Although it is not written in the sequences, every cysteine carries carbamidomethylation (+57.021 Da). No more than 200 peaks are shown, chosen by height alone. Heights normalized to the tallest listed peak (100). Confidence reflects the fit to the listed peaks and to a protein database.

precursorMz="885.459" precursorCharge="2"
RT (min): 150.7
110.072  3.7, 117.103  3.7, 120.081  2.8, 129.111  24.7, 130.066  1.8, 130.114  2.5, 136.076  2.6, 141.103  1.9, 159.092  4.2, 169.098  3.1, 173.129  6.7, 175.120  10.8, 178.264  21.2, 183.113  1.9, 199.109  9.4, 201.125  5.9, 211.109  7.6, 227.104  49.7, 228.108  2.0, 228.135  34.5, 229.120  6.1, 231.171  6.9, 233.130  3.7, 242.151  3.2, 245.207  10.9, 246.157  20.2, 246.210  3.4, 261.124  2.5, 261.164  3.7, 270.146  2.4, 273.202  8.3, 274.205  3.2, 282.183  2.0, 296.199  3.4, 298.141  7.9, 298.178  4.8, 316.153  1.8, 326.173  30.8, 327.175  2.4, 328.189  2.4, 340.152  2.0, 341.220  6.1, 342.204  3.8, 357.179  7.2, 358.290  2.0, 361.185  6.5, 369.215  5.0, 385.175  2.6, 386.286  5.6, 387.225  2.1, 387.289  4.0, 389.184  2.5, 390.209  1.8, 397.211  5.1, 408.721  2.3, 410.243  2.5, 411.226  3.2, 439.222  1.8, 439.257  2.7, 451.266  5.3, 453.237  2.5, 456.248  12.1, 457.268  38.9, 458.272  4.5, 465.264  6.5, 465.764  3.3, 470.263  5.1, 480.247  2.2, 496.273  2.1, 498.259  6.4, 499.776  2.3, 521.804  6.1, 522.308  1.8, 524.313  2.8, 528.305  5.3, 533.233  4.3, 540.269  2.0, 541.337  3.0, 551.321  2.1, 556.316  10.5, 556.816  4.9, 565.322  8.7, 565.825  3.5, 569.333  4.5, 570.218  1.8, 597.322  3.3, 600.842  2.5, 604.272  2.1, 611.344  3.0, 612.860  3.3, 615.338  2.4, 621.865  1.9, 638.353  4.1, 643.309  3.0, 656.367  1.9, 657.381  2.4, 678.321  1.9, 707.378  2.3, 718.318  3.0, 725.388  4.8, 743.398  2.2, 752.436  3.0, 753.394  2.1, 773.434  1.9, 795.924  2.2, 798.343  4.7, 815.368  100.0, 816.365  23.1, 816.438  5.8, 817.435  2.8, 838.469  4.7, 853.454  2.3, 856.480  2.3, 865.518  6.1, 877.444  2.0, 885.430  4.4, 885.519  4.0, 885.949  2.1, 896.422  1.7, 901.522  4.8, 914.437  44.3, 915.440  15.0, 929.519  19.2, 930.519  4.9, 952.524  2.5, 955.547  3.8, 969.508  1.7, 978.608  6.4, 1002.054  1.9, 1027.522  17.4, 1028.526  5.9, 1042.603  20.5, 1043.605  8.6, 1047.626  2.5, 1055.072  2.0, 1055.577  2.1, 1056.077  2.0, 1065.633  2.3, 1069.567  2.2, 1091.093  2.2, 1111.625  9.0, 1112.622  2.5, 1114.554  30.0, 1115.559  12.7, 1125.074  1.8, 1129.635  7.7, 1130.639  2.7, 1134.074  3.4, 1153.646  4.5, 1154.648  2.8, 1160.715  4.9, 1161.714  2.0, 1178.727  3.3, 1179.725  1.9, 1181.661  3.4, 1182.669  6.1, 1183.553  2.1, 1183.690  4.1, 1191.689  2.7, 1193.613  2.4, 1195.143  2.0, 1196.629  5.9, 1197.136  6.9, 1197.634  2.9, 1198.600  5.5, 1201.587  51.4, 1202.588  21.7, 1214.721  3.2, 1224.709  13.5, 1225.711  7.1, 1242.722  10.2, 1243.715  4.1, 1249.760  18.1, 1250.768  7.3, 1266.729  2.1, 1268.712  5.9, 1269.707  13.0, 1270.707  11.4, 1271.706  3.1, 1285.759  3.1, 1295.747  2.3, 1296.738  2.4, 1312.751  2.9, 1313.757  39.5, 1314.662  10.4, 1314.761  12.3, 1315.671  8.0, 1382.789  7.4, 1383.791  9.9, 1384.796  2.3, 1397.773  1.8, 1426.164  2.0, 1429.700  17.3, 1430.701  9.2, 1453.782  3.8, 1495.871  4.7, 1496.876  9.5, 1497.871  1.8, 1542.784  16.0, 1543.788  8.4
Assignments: 175.120 (y1); 211.109 (b2-NH3); 228.135 (b2); 246.157 (y2); 298.141 (int DLS-H2O); 316.153 (int DLS); 341.220 (b3); 342.204 (int LDL); 357.179 (int QLD); 361.185 (y3); 387.225 (int SSIV); 439.222 (b4-NH3); 456.248 (b4); 470.263 (int QLDL); 533.233 (y5); 541.337 (a5); 551.321 (b5-H2O); 569.333 (b5); 570.218 (int PNAGDD); 604.272 (y6); 638.353 (b6-H2O); 656.367 (b6); 718.318 (y7); 725.388 (b7-H2O); 743.398 (b7); 798.343 (y8-NH3); 815.368 (y8); 816.365 (y8 iso1); 838.469 (b8-H2O); 856.480 (b8); 896.422 (y9-H2O); 914.437 (y9); 915.440 (y9 iso1); 955.547 (b9); 1027.522 (y10); 1028.526 (y10 iso1); 1114.554 (y11); 1115.559 (y11 iso1); 1201.587 (y12); 1202.588 (y12 iso1); 1314.662 (y13); 1315.671 (y13 iso1); 1429.700 (y14); 1430.701 (y14 iso1); 1542.784 (y15); 1543.788 (y15 iso1)
Suggested sequence: VQLDLSSIVPNAGDDAR
Assignment confidence: 99%
Mods: none
Monoisotopic mass: 1768.8955 Da
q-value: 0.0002

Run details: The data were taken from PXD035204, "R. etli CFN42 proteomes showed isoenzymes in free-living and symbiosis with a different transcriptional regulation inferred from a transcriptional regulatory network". Sample from Rhizobium etli CFN 42. Sample conditions: strain: CFN42; material: bacteroids from root nodules; setting: symbiosis with Phaseolus vulgaris; time: 18 days post-inoculation. The enzyme used for digestion was trypsin. The instrument in this experiment was LTQ; ions were fragmented by HCD.